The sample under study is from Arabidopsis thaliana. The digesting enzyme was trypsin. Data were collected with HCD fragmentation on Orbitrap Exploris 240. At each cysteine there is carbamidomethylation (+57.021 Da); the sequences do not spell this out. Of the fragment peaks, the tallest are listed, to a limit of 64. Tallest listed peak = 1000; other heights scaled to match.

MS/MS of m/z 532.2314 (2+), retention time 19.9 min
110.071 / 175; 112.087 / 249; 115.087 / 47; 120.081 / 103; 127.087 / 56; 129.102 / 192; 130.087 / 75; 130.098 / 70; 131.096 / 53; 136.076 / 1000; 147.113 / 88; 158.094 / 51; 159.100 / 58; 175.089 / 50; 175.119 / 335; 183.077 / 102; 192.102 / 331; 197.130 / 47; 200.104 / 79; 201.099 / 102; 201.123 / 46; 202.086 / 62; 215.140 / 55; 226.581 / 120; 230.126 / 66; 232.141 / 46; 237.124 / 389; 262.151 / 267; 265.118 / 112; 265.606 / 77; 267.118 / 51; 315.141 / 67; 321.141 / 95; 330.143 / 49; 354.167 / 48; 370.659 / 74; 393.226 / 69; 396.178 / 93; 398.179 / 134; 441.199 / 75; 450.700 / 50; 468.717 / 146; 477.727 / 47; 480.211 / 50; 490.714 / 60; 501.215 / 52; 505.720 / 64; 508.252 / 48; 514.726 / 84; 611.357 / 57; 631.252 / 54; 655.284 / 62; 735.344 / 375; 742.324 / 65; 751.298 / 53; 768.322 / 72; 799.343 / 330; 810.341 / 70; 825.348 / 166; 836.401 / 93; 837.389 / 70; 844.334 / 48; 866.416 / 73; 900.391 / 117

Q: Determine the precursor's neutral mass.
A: 1062.448 Da, where the mass equals 2 times (m/z − 1.00728).

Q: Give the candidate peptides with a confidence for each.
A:
1) YTGSM(+15.99)DAFR, 0.99

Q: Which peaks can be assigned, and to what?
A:
  112.09 Imm-R-NH3
  120.08 Imm-F
  136.08 Imm-Y
  158.09 y1-NH3
  175.12 y1
  237.12 a2
  265.12 b2
  393.23 y3
  450.70 y8 2+
  508.25 y4
  655.28 y5
  735.34 y7-CH4SO
  742.32 y6
  799.34 y7
  825.35 b8-CH4SO
  900.39 y8

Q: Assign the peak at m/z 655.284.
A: For m/z 655.284, the assignment is y5: the last 5 residues (MDAFR), charge 1+.

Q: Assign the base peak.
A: m/z: 136.076 | Ion: Imm-Y | Description: the immonium ion of tyrosine